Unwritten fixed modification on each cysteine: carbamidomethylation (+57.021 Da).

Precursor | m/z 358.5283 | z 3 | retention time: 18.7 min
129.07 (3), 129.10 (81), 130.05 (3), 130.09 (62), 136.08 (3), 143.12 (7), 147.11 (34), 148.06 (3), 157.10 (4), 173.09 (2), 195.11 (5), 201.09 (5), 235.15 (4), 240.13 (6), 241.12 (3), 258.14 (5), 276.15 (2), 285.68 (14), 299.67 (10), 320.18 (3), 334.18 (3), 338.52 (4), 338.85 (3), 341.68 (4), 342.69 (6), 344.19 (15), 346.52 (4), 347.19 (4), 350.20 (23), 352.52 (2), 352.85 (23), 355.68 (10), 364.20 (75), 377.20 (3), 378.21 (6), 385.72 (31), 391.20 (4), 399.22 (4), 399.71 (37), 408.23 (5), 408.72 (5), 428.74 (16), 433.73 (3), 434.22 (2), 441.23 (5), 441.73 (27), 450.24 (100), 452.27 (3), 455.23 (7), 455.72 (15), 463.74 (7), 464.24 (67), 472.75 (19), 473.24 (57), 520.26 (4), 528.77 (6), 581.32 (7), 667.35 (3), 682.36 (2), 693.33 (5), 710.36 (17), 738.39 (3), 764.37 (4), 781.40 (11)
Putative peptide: (carb)-LRREEAEK
Probability correct: 80%
Other candidates: other, probability 20%
Precursor neutral mass: 1072.563 Da
Ion assignments: 147.11 y_1; 276.15 y_2; 347.19 y_3; 157.10 b_1; 235.15 b_3++; 299.67 b_4++; 364.20 b_5++; 399.71 b_6++; 464.24 b_7++; 130.09 y_1-NH3; 258.14 y_2-H2O; 450.24 y_7-H2O++; 452.27 b_3-NH3; 581.32 b_4-NH3; 710.36 b_5-NH3; 355.68 b_5-NH3++; 781.40 b_6-NH3; 391.20 b_6-NH3++; 455.23 b_7-H2O++; 455.72 b_7-NH3++; 129.10 a_1; 352.52 precursor-H2O+++; 352.85 precursor-NH3+++; 173.09 EA-CO internal; 201.09 EA internal

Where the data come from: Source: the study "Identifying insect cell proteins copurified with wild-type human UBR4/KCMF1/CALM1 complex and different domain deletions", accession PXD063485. The material is from Trichoplusia ni. Sample details: strain: High Five cells; material: purified recombinant human UBR4/KCMF1/CALM1 complex with copurified insect proteins; extract: HisTrap affinity and size-exclusion purification. Protein cleavage by trypsin. Tandem mass spectra were obtained on Orbitrap Exploris 480 by means of HCD fragmentation.